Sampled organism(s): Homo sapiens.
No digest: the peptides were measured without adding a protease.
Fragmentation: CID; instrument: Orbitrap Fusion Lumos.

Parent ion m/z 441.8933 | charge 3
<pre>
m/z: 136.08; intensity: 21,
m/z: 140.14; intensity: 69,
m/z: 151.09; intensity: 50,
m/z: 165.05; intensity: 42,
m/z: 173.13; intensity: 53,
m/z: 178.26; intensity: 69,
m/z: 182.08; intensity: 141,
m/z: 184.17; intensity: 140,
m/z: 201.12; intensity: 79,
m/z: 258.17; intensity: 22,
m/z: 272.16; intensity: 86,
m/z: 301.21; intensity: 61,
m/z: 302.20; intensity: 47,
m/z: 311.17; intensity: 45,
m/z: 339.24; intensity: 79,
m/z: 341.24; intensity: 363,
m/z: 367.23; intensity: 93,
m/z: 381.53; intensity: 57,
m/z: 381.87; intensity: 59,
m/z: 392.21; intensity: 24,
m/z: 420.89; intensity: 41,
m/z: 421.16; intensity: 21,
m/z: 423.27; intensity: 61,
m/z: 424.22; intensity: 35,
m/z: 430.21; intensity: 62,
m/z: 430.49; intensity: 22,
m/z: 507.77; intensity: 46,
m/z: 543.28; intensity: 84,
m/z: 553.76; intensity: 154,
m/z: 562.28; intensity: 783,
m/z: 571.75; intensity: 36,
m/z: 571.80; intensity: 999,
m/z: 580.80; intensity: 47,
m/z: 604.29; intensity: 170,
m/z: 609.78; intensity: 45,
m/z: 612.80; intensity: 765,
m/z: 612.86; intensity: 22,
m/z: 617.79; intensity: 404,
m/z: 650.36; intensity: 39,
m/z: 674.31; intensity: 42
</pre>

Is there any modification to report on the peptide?
Negative.

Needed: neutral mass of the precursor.
The neutral mass is 1322.658 Da, from (m/z − 1.00728) × 3.

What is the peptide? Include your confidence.
VTDRSDARLQY [very high, 99%]

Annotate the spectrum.
imm Y 136.08, a2+ 173.13, y1+ 182.08, b2+ 201.12, b9++ 507.77, y9-NH3++ 553.76, y9++ 562.28, b10++ 571.80, y10-NH3++ 604.29, y10++ 612.80, y5+ 650.36, b6+ 674.31

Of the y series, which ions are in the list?
y1, y5, y9 and y10.

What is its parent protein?
Gamma-secretase subunit APH-1A (APH1A, Q96BI3), residues 59 to 69.

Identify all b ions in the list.
b2, b6, b9 and b10.

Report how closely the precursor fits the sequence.
m/z calculated: 441.8932. Resulting error: +0.1 ppm.